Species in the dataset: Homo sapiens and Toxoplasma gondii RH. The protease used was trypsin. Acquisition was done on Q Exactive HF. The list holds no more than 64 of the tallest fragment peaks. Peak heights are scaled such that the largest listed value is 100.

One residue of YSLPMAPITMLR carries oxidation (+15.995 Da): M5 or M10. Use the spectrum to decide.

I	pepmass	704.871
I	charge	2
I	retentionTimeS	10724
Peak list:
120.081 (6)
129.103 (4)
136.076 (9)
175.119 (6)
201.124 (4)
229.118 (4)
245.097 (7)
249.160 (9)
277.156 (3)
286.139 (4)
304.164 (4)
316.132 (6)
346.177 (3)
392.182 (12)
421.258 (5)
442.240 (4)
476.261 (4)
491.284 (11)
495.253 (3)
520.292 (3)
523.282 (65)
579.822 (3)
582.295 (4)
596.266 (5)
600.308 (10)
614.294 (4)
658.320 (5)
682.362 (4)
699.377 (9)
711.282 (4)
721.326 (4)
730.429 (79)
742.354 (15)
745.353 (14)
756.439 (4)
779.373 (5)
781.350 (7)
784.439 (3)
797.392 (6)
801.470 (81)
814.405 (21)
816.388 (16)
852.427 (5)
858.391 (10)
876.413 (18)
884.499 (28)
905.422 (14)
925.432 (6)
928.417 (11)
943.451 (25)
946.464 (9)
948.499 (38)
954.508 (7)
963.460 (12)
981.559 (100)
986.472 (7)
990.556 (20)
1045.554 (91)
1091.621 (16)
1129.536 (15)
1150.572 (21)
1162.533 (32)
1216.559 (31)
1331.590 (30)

The ions y4 at 520.292, y6 at 730.429 and y7 at 801.470 fit M5 and not M10. The modification is located at M5, i.e. YSLPM(+15.99)APITMLR.

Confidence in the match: 0.99
Peaks accounted for: 175.119 = y1; 520.292 = y4; 730.429 = y6; 801.470 = y7; 948.499 = y8; 1045.554 = y9; 523.282 = y9 2+; 579.822 = y10 2+; 784.439 = y7-NH3; 884.499 = y8-CH4SO; 981.559 = y9-CH4SO; 491.284 = y9-CH4SO 2+; 346.177 = b3-H2O; 316.132 = int(PM(+15.99)A); 136.076 = Y immonium
Probable second peptide in the scan: IYDIYLDSWEDVGTHGTK (3+), giving 277.156 = b2; 392.182 = b3; 442.240 = y4; 600.308 = y6; 699.377 = y7; 814.405 = y8; 943.451 = y9; 1129.536 = y10; 1216.559 = y11; 1331.590 = y12